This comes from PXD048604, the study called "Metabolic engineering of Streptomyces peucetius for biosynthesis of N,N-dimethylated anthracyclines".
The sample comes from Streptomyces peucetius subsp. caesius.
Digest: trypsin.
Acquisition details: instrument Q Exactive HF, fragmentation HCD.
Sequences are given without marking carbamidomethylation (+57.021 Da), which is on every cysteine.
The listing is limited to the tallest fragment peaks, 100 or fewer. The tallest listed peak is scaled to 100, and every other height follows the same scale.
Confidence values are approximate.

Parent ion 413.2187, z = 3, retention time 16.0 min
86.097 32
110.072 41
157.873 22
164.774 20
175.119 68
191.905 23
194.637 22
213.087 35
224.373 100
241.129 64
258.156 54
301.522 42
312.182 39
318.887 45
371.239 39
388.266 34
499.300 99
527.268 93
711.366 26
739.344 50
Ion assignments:
175.119	y1 +R
312.182	y2 +H
527.268	y4 +TN
739.344	y6 +PD
258.156	b2 +TR
371.239	b3 +L
499.300	b4 +Q
711.366	b6 +PD
241.129	b2-NH3
213.087	int(PD)
86.097	imm. L/I
110.072	imm. H
First choice: TRLQPDTNHR
P(correct): 0.99
Modified residues: none; Chemical formula: C50H84N20O17; Precursor error: +1.6 ppm; Backbone bonds with an ion: 6 of 9; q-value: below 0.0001; Neutral mass: 1236.634 Da